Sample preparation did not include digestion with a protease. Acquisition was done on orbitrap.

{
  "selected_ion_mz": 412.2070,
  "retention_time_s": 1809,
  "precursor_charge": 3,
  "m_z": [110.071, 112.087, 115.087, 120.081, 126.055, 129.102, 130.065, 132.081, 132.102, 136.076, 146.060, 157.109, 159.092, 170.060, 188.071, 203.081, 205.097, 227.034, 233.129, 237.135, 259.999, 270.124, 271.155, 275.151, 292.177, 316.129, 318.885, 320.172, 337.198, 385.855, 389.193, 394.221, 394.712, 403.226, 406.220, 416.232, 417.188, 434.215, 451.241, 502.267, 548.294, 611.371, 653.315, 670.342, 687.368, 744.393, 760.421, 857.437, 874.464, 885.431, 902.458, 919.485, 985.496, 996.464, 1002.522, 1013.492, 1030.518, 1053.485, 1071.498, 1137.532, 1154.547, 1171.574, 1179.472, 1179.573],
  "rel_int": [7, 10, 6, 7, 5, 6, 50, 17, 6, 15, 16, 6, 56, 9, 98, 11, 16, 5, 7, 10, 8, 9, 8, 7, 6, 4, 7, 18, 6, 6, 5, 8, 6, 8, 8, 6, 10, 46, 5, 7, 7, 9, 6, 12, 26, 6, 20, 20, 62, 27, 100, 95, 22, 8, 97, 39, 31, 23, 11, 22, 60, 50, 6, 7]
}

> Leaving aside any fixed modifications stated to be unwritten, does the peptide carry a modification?
No reportable modification.

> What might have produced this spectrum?
RYNPRTNQW
Chance of being right: 99%

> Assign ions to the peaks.
205.10 -> y1, 320.17 -> b2, 434.22 -> b3, 687.37 -> b5, 394.71 -> b6(2+), 902.46 -> b7, 1030.52 -> b8, 316.13 -> y2-NH3, 417.19 -> b3-NH3, 670.34 -> b5-NH3, 885.43 -> b7-NH3, 1013.49 -> b8-NH3, 292.18 -> a2, 406.22 -> a3, 874.46 -> a7, 1002.52 -> a8, 112.09 -> imm(R-NH3), 136.08 -> imm(Y), 159.09 -> imm(W)

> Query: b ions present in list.
b2, b3, b5, b6, b7 and b8.

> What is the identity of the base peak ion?
The peak at m/z 902.458 is b7: the first 7 residues (RYNPRTN), charge 1+.